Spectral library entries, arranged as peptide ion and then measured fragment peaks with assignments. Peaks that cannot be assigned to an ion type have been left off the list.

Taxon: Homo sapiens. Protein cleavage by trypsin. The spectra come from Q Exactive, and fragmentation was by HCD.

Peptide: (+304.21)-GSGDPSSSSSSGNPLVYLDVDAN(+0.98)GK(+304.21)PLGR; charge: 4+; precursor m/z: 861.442
136.08 8 imm Y
305.21 10 intact tag
310.21 10 int PLV
442.28 9 y4+
466.30 29 y6++
506.29 5 b3+
559.33 10 y8++
621.32 100 b4+
666.38 5 y10++
723.90 6 y11++
780.44 7 y12++
787.39 7 b6-H2O+
805.40 11 b6+
874.42 5 b7-H2O+
892.43 5 b7+
911.51 8 y14++
931.60 30 y6+
979.46 5 b8+
1016.57 6 y16++
1046.63 5 y7+
1117.66 9 y8+
1232.69 6 y9+
1446.79 4 y11+
1559.87 5 y12+
1722.94 5 y13+
How sure: 98%

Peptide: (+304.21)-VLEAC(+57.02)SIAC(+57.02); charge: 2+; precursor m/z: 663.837
102.06 17 imm E
173.13 6 int SI-CO
179.05 100 y1+
201.12 6 int SI
232.08 3 y2-H2O+
243.13 4 int LE
250.09 41 y2+
305.21 20 intact tag
376.29 14 a1+
404.28 50 b1+
517.37 42 b2+
618.42 6 a3+
646.41 84 b3+
717.45 34 b4+
849.48 8 a5+
877.48 15 b5+
936.52 7 a6+
946.50 25 b6-H2O+
964.51 14 b6+
How sure: 99%